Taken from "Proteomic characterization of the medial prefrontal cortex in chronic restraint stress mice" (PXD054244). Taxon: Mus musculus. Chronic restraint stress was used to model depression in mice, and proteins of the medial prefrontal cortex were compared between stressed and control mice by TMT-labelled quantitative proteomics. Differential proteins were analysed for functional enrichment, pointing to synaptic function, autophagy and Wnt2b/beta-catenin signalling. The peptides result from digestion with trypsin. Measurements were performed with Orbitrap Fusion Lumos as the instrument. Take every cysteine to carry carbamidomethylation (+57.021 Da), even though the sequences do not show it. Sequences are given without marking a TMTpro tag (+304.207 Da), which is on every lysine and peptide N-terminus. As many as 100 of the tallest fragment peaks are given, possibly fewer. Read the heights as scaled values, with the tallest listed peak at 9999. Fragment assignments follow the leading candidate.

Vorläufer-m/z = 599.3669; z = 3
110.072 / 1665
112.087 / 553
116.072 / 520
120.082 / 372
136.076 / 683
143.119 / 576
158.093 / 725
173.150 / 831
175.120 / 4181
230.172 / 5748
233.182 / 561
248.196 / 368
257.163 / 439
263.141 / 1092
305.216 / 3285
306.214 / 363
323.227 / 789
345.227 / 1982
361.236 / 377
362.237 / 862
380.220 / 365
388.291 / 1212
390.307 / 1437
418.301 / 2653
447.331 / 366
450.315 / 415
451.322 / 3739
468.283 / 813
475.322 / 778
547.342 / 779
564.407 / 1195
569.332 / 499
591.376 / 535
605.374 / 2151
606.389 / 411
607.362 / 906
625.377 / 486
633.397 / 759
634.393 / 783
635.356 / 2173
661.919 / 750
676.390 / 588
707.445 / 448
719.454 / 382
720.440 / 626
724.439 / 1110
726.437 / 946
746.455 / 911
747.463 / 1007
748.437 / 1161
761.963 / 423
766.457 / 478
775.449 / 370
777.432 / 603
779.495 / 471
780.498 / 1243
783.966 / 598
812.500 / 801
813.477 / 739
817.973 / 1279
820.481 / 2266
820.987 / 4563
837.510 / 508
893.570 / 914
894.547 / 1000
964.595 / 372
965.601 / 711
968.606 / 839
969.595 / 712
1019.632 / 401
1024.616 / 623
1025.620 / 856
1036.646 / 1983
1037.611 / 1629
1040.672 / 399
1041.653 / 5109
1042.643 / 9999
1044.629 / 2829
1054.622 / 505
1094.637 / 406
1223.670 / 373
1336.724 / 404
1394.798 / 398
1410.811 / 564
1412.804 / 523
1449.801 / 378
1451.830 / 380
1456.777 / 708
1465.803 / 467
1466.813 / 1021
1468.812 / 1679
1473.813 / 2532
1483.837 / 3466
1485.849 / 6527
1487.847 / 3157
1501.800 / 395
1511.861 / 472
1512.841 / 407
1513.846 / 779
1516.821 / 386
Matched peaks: 175.120 y1 +R; 345.227 y3 +AV; 625.377 y8(2+); 418.301 b1 +L; 547.342 b2 +E; 676.390 b3 +E; 777.432 b4 +T; 605.374 b5(2+) +K; 661.919 b6(2+) +L; 726.437 b7(2+) +E; 761.963 b8(2+) +A; 158.093 y1-NH3; 257.163 y2-NH3; 569.332 y5-H2O; 390.307 a1; 112.087 imm. R-NH3; 305.216 intact tag
Call: LEETKLEAVR 0.90
Modifications: only the fixed ones; Calculated mass: 1795.0700 Da; Taxon: Mus musculus; Neutral mass: 1795.079 Da